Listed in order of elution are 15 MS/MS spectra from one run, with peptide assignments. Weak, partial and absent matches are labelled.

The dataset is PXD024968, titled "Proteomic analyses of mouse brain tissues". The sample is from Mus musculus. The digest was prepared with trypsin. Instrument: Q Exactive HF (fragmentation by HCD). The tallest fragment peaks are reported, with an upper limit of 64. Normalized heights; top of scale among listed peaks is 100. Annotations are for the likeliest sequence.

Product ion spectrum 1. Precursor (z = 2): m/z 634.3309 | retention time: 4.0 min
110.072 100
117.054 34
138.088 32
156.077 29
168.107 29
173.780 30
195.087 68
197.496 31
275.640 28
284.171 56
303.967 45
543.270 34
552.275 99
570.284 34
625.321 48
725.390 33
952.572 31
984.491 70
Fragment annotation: 284.171 (y_2), 725.390 (y_6), 195.087 (b_2), 543.270 (b_5), 984.491 (b_9), 552.275 (b_10-H2O++), 625.321 (precursor-H2O++), 110.072 (immonium H)
Peptide call: HGGYKPTDKHK
Assignment confidence: 90%
Lower-ranked matches: n/a
Monoisotopic mass: 1266.6469 Da
Protein: Creatine kinase M-type (Ckm, P07310)
Location: 97-107
Stretches of unproven order: H1-G2, G3-K5, P6-K9, H10-K11

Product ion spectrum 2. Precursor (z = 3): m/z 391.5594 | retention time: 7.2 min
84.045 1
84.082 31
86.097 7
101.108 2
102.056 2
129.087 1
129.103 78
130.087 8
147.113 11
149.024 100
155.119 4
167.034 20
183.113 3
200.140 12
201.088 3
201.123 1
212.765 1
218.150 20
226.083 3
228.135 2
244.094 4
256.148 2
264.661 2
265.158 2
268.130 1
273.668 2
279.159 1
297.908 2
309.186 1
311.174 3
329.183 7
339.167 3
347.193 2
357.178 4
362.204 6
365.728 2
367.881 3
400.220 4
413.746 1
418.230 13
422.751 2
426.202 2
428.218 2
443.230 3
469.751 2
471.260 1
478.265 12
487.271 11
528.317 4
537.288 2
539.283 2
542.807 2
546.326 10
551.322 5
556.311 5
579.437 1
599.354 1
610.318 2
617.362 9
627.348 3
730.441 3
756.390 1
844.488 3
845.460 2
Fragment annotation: 147.113 (y_1), 218.150 (y_2), 347.193 (y_3), 418.230 (y_4), 546.326 (y_5), 273.668 (y_5++), 617.362 (y_6), 309.186 (y_6++), 730.441 (y_7), 365.728 (y_7++), 844.488 (y_8), 422.751 (y_8++), 487.271 (y_9++), 551.322 (y_10++), 367.881 (y_10+++), 200.140 (b_2), 329.183 (b_3), 443.230 (b_4), 556.311 (b_5), 627.348 (b_6), 413.746 (b_8++), 478.265 (b_9++), 129.103 (y_1-H2O), 130.087 (y_1-NH3), 201.123 (y_2-NH3), 400.220 (y_4-H2O), 528.317 (y_5-H2O), 264.661 (y_5-H2O++), 599.354 (y_6-H2O), 542.807 (y_10-NH3++), 183.113 (b_2-NH3), 311.174 (b_3-H2O), 426.202 (b_4-NH3), 539.283 (b_5-NH3), 610.318 (b_6-NH3), 469.751 (b_9-NH3++), 339.167 (int. ENL-H2O), 357.178 (int. ENL), 428.218 (int. ENLA), 84.045 (immonium E-H2O), 84.082 (immonium K-NH3), 86.097 (immonium L/I), 101.108 (immonium K), 102.056 (immonium E)
Peptide call: AKENLAKAEAK
Assignment confidence: 99%
Lower-ranked matches: n/a
Monoisotopic mass: 1171.6561 Da
Protein: Myosin-1 (Myh1, Q5SX40)
Location: 866-876
Stretches of unproven order: none

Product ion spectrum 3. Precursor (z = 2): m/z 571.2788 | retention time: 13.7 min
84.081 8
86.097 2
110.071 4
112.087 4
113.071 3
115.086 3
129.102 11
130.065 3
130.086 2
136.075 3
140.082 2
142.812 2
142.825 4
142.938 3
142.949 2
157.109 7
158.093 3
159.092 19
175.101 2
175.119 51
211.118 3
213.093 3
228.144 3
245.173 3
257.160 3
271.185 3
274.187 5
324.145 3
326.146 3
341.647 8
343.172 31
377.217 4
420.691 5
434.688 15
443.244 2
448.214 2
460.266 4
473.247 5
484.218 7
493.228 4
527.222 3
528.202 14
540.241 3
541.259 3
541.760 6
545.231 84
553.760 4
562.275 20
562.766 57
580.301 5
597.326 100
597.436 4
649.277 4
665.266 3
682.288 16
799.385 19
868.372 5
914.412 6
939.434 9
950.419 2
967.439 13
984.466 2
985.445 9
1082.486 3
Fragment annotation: 175.119 (y_1), 274.187 (y_2), 460.266 (y_3), 597.326 (y_4), 799.385 (y_6), 914.412 (y_7), 985.445 (y_8), 493.228 (y_8++), 228.144 (b_2), 343.172 (b_3), 545.231 (b_5), 682.288 (b_6), 341.647 (b_6++), 868.372 (b_7), 434.688 (b_7++), 967.439 (b_8), 484.218 (b_8++), 157.109 (y_1-H2O), 158.093 (y_1-NH3), 257.160 (y_2-NH3), 443.244 (y_3-NH3), 580.301 (y_4-NH3), 211.118 (b_2-NH3), 326.146 (b_3-NH3), 527.222 (b_5-H2O), 528.202 (b_5-NH3), 665.266 (b_6-NH3), 950.419 (b_8-NH3), 562.275 (precursor-H2O++), 562.766 (precursor-NH3++), 324.145 (int. HW), 110.071 (immonium H), 112.087 (immonium R-NH3), 159.092 (immonium W)
Peptide call: RADSDHWVR
Assignment confidence: 99%
Lower-ranked matches: n/a
Monoisotopic mass: 1140.5425 Da
Protein: Titin (Ttn, A2ASS6)
Location: 21418-21426
Stretches of unproven order: S4-D5

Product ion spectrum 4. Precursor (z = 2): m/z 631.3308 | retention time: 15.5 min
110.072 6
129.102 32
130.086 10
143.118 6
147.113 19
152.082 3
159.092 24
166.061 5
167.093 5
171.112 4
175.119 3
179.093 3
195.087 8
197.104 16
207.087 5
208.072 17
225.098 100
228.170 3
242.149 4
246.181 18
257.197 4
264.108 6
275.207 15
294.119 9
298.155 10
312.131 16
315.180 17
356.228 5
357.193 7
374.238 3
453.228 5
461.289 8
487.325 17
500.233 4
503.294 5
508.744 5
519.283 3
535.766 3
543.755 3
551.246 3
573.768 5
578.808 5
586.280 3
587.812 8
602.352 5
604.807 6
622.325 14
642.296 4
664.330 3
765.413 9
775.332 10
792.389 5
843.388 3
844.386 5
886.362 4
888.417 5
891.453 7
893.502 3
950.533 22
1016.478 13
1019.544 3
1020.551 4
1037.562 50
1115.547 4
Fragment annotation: 147.113 (y_1), 246.181 (y_2), 374.238 (y_3), 487.325 (y_4), 602.352 (y_5), 765.413 (y_6), 893.502 (y_7), 950.533 (y_8), 1037.562 (y_9), 519.283 (y_9++), 587.812 (y_10++), 225.098 (b_2), 312.131 (b_3), 775.332 (b_7), 888.417 (b_8), 1016.478 (b_9), 508.744 (b_9++), 1115.547 (b_10), 129.102 (y_1-H2O), 130.086 (y_1-NH3), 228.170 (y_2-H2O), 356.228 (y_3-H2O), 1019.544 (y_9-H2O), 1020.551 (y_9-NH3), 578.808 (y_10-H2O++), 207.087 (b_2-H2O), 294.119 (b_3-H2O), 642.296 (b_6-H2O), 500.233 (b_9-NH3++), 197.104 (a_2), 622.325 (precursor-H2O++), 242.149 (int. LQ), 110.072 (immonium H)
Peptide call: SHSGKYDLQVK
Assignment confidence: 99%
Lower-ranked matches: n/a
Monoisotopic mass: 1260.6463 Da
Protein: Myosin-binding protein C, slow-type (Mybpc1, A0A571BEN1)
Location: 873-883
Stretches of unproven order: none

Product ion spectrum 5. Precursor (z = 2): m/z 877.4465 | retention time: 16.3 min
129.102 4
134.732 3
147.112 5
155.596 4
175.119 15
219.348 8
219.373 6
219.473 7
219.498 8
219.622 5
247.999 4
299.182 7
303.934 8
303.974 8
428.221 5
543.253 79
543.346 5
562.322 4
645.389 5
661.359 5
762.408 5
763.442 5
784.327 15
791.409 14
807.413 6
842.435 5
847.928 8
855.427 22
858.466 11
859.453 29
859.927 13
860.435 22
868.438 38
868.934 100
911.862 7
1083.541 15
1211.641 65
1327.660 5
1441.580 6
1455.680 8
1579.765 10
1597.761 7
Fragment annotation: 175.119 (y_1), 661.359 (y_6), 762.408 (y_7), 1083.541 (y_10), 1211.641 (y_11), 299.182 (b_3), 428.221 (b_4), 543.253 (b_5), 1579.765 (b_15), 868.438 (precursor-H2O++), 868.934 (precursor-NH3++)
Peptide call: AAREDKGTYTITASNR
Assignment confidence: 90%
Lower-ranked matches: n/a
Monoisotopic mass: 1752.8755 Da
Protein: Titin (Ttn, A2ASS6)
Location: 17256-17271
Stretches of unproven order: A1-R3, G7-Y9, I11-N15

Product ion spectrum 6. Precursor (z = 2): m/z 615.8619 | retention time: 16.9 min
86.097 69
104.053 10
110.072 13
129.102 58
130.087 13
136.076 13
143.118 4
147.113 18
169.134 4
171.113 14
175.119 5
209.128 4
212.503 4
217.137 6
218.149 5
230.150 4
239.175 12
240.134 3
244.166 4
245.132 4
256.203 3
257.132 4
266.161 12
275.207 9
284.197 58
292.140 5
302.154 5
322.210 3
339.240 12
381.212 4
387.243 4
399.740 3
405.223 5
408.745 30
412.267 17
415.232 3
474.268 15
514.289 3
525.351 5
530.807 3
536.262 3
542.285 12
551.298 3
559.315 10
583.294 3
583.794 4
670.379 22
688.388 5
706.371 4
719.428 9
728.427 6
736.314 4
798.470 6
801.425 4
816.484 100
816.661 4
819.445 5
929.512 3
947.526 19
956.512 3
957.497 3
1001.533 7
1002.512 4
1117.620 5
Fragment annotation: 147.113 (y_1), 275.207 (y_2), 412.267 (y_3), 525.351 (y_4), 719.428 (y_6), 816.484 (y_7), 408.745 (y_7++), 947.526 (y_8), 474.268 (y_8++), 530.807 (y_9++), 1117.620 (y_10), 559.315 (y_10++), 171.113 (b_2), 284.197 (b_3), 706.371 (b_7), 956.512 (b_9), 129.102 (y_1-H2O), 130.087 (y_1-NH3), 551.298 (b_6-H2O), 143.118 (a_2), 256.203 (a_3), 217.137 (int. IM-CO), 245.132 (int. IM), 266.161 (int. HK), 292.140 (int. PGH), 302.154 (int. GIM), 405.223 (int. PGHI), 542.285 (int. PGHIH), 670.379 (int. PGHIHK), 86.097 (immonium L/I), 104.053 (immonium M), 110.072 (immonium H)
Peptide call: IGIMPGHIHKK
Assignment confidence: 99%
Lower-ranked matches: n/a
Monoisotopic mass: 1229.7067 Da
Protein: Succinate--CoA ligase [ADP/GDP-forming] subunit alpha, mitochondrial (Suclg1, Q9WUM5)
Location: 183-193
Stretches of unproven order: G6-H7

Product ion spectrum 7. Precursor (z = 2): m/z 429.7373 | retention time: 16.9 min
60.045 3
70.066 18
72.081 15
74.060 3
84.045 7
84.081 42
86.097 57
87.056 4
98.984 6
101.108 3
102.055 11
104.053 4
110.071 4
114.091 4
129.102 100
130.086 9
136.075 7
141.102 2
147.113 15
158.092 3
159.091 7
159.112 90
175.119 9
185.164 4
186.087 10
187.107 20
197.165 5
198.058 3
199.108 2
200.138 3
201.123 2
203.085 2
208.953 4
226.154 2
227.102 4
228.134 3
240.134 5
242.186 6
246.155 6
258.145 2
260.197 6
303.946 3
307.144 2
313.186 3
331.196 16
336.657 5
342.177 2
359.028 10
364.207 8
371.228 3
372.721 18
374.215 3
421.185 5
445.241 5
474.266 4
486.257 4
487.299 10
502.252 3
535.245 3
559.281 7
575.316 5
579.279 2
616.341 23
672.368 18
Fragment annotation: 147.113 (y_1), 331.196 (y_3), 445.241 (y_4), 559.281 (y_5), 672.368 (y_6), 187.107 (b_2), 129.102 (y_1-H2O), 130.086 (y_1-NH3), 313.186 (y_3-H2O), 60.045 (a_1), 159.112 (a_2), 200.138 (int. LN-CO), 228.134 (int. LN), 342.177 (int. LNN), 70.066 (immonium P), 72.081 (immonium V), 84.081 (immonium K-NH3), 86.097 (immonium L/I), 87.056 (immonium N), 101.108 (immonium K)
Peptide call: SVLNNPSK
Assignment confidence: 99%
Lower-ranked matches: n/a
Monoisotopic mass: 857.4607 Da
Stretches of unproven order: S1-V2, P6-S7
Probably mixed in: IKELQAR (2+), giving 175.119 (y_1), 242.186 (b_2), 246.155 (y_2), 371.228 (b_3), 374.215 (y_3), 487.299 (y_4), 616.341 (y_5)

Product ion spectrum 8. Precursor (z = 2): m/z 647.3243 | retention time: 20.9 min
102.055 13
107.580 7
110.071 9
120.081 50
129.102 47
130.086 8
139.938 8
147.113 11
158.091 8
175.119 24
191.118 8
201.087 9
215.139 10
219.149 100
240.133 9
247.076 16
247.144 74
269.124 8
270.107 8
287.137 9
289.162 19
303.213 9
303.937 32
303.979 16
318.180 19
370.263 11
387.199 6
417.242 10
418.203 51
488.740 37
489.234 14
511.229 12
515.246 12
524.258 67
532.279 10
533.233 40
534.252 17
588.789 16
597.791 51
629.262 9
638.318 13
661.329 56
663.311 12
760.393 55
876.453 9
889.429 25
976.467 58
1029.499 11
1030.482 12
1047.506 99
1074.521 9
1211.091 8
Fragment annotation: 175.119 (y_1), 289.162 (y_3), 418.203 (y_4), 533.233 (y_5), 661.329 (y_6), 760.393 (y_7), 889.429 (y_8), 976.467 (y_9), 488.740 (y_9++), 1047.506 (y_10), 524.258 (y_10++), 597.791 (y_11++), 247.144 (b_2), 318.180 (b_3), 534.252 (b_5), 876.453 (b_8), 158.091 (y_1-NH3), 1029.499 (y_10-H2O), 1030.482 (y_10-NH3), 515.246 (y_10-H2O++), 588.789 (y_11-H2O++), 387.199 (b_4-H2O), 219.149 (a_2), 638.318 (precursor-H2O++), 102.055 (immonium E), 120.081 (immonium F)
Peptide call: VFASEVKDEGGR
Assignment confidence: 99%
Lower-ranked matches: n/a
Monoisotopic mass: 1292.6361 Da
Protein: AMP deaminase 1 (Ampd1, Q3V1D3)
Location: 24-35
Stretches of unproven order: none

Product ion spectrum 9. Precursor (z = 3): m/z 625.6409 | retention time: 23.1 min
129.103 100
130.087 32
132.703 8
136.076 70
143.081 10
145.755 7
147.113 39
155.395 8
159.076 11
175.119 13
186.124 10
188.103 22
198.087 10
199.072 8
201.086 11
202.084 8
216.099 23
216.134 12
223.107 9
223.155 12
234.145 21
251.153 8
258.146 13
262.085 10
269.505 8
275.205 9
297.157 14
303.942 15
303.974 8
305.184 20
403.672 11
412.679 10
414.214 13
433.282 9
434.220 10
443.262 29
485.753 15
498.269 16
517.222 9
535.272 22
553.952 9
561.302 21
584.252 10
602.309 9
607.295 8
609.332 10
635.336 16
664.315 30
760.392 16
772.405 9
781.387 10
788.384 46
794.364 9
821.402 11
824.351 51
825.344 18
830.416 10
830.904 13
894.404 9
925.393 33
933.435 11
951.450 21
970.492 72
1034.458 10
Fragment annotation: 147.113 (y_1), 275.205 (y_2), 433.282 (y_4), 635.336 (y_6), 772.405 (y_7), 970.492 (y_9), 485.753 (y_9++), 830.416 (y_14++), 216.099 (b_2), 664.315 (b_11++), 129.103 (y_1-H2O), 130.087 (y_1-NH3), 602.309 (y_11-NH3++), 821.402 (y_14-H2O++), 198.087 (b_2-H2O), 199.072 (b_2-NH3), 188.103 (a_2), 414.214 (int. YHI), 136.076 (immonium Y)
Peptide call: NTEFYHIPTHSDASKK
Assignment confidence: 99%
Lower-ranked matches: n/a
Monoisotopic mass: 1873.8959 Da
Protein: PDZ and LIM domain protein 5 (Pdlim5, Q8CI51)
Location: 247-262
Stretches of unproven order: N1-T2, E3-I7, P8-T9, A13-S14

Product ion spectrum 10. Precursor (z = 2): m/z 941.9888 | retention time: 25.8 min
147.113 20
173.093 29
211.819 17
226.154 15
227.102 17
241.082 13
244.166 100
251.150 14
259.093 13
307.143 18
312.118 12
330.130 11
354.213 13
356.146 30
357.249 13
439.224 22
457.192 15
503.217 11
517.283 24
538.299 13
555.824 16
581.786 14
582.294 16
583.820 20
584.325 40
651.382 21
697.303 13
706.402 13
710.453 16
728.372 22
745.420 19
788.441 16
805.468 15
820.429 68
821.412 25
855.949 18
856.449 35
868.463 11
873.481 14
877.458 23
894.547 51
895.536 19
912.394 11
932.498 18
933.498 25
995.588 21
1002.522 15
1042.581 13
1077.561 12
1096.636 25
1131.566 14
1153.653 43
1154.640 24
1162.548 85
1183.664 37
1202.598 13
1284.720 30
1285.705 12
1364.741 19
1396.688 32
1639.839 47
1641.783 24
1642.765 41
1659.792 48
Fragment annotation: 147.113 (y_1), 244.166 (y_2), 357.249 (y_3), 710.453 (y_6), 894.547 (y_8), 995.588 (y_9), 1096.636 (y_10), 1183.664 (y_11), 1284.720 (y_12), 855.949 (y_16++), 173.093 (b_2), 1639.839 (b_16), 820.429 (b_16++), 226.154 (y_2-H2O), 583.820 (y_11-NH3++), 354.213 (int. PQK), 356.146 (int. PEE), 457.192 (int. PEET), 538.299 (int. PSPQK), 651.382 (int. PSPQKI), 856.449 (y_16++ M+1)
Peptide call: TAAPEETSTTPSPQKIPK
Assignment confidence: 99%
Lower-ranked matches: n/a
Monoisotopic mass: 1881.9684 Da
Protein: Nascent polypeptide-associated complex subunit alpha, muscle-specific form (Naca, P70670)
Location: 1292-1309
Stretches of unproven order: T1-A2, A3-E6, P11-S12, P13-K15

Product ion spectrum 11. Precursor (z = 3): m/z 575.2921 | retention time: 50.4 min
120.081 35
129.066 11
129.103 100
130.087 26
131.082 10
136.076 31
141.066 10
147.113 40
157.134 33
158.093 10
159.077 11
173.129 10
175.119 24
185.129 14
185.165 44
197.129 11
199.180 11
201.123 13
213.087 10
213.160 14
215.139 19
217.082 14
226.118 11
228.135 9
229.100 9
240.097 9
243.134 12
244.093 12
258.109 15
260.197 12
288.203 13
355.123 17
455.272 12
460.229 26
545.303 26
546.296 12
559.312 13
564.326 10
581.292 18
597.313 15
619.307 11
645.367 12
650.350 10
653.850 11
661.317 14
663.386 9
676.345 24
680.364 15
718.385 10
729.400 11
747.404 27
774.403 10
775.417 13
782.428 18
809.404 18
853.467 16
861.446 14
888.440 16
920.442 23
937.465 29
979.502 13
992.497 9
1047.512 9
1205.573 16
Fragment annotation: 147.113 (y_1), 260.197 (y_2), 619.307 (b_5), 718.385 (b_6), 1047.512 (b_9), 129.103 (y_1-H2O), 130.087 (y_1-NH3), 199.180 (a_2), 136.076 (immonium Y)
Peptide call: LINDYVSNQTQGMIK
Assignment confidence: 90%
Lower-ranked matches: n/a
Monoisotopic mass: 1722.8611 Da
Stretches of unproven order: L1-Y5, S7-Q9, T10-M13

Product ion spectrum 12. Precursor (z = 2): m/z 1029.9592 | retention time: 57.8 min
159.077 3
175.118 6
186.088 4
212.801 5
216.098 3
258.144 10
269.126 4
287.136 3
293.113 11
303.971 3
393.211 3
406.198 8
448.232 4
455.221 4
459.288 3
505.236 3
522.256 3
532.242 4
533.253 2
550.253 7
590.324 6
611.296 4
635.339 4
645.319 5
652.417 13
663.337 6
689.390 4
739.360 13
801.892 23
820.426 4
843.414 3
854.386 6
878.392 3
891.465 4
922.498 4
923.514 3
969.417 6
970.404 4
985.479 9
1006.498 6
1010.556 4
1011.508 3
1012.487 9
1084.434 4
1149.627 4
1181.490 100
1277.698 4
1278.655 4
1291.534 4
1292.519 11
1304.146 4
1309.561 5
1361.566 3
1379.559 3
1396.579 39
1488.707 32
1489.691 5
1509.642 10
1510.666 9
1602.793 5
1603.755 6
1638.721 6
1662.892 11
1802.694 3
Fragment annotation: 175.118 (y_1), 448.232 (y_3), 611.296 (y_4), 739.360 (y_5), 854.386 (y_6), 969.417 (y_7), 1084.434 (y_8), 1181.490 (y_9), 1309.561 (y_10), 1396.579 (y_11), 1509.642 (y_12), 1638.721 (y_13), 159.077 (b_2), 258.144 (b_3), 550.253 (b_5), 663.337 (b_6), 1291.534 (y_10-H2O), 1292.519 (y_10-NH3), 1379.559 (y_11-NH3), 532.242 (b_5-H2O), 645.319 (b_6-H2O), 522.256 (a_5), 635.339 (a_6), 216.098 (int. SQ), 293.113 (int. YE), 406.198 (int. YEL)
Peptide call: TGVYELSQPDDDQYC[+57.0215]LR
Assignment confidence: 99%
Lower-ranked matches: n/a
Monoisotopic mass: 2057.9000 Da
Protein: Striated muscle-specific serine/threonine-protein kinase (Speg, Q62407)
Location: 1439-1455
Stretches of unproven order: T1-G2, C15-L16

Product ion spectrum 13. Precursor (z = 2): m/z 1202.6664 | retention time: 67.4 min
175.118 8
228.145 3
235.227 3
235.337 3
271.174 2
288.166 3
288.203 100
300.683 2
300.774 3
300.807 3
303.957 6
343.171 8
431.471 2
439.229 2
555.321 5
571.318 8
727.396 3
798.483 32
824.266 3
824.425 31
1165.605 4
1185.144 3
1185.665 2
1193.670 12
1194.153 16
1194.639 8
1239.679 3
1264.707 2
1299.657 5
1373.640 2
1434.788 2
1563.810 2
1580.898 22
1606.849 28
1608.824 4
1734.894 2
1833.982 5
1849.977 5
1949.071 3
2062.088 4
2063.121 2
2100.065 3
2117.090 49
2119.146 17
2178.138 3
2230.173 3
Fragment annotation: 175.118 (y_1), 288.203 (y_2), 571.318 (y_5), 798.483 (y_7), 1580.898 (y_15), 1849.977 (y_18), 1949.071 (y_19), 228.145 (b_2), 343.171 (b_3), 555.321 (b_5), 824.425 (b_8), 1165.605 (b_11), 1264.707 (b_12), 1434.788 (b_14), 1606.849 (b_16), 1833.982 (b_18), 2117.090 (b_21), 2230.173 (b_22), 271.174 (y_2-NH3), 439.229 (b_4-NH3), 2100.065 (b_21-NH3), 1193.670 (precursor-H2O++), 1194.153 (precursor-NH3++)
Peptide call: ARDIVPGDIVEVAVGDKVPADIR
Assignment confidence: 50%
Lower-ranked matches: ARDIVPGDIVEVAVGDKVPADLR [50%]

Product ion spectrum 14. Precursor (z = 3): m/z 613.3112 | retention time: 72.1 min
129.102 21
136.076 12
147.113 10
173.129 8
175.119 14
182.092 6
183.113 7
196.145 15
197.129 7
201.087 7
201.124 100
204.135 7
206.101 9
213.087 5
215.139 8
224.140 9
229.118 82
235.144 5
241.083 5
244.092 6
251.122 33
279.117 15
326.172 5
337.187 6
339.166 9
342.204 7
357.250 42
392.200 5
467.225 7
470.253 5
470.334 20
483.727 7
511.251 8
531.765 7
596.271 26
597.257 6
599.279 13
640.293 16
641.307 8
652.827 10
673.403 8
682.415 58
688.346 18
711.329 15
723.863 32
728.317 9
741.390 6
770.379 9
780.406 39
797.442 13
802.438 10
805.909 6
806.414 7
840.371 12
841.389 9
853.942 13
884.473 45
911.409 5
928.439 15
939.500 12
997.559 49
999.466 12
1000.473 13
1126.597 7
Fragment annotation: 175.119 (y_1), 531.765 (y_9++), 652.827 (y_11++), 688.346 (y_12++), 723.863 (y_13++), 780.406 (y_14++), 853.942 (y_15++), 279.117 (b_2), 392.200 (b_3), 251.122 (a_2)
Peptide call: MFLAALESSLDREAER
Assignment confidence: 90%
Lower-ranked matches: n/a
Monoisotopic mass: 1836.9040 Da
Protein: Tripartite motif-containing protein 72 (Trim72, Q1XH17)
Location: 181-196
Stretches of unproven order: L6-E7, S8-E15

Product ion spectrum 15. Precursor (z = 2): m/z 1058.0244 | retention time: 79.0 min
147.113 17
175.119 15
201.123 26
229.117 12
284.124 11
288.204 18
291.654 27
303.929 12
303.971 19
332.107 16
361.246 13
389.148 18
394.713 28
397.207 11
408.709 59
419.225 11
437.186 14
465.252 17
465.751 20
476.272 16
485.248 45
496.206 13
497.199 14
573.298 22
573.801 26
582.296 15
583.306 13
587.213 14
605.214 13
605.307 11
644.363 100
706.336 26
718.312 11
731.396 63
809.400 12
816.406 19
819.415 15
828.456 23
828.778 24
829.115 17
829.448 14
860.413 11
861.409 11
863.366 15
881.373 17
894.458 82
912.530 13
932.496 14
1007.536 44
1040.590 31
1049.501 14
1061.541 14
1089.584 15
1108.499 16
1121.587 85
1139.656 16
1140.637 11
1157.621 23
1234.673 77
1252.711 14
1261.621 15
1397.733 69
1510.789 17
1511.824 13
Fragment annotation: 147.113 (y_1), 361.246 (y_3), 476.272 (y_4), 644.363 (y_6), 731.396 (y_7), 894.458 (y_8), 1007.536 (y_9), 1121.587 (y_10), 1234.673 (y_11), 1397.733 (y_12), 201.123 (b_2), 718.312 (b_6), 881.373 (b_7), 1108.499 (b_9), 587.213 (b_5-H2O), 863.366 (b_7-H2O), 1049.501 (precursor-NH3++), 229.117 (int. DL), 284.124 (int. PAD), 332.107 (int. SED), 389.148 (int. DC[+57.0215]L), 397.207 (int. PADL), 437.186 (int. C[+57.0215]LY)
Peptide call: ISEDC[+57.0215]LYLNIYSPADLTK
Assignment confidence: 99%
Lower-ranked matches: n/a
Monoisotopic mass: 2114.0242 Da
Protein: Carboxylesterase 1C (Ces1c, P23953)
Location: 112-129
Stretches of unproven order: I1-S2, E3-L6, P13-A14, L16-T17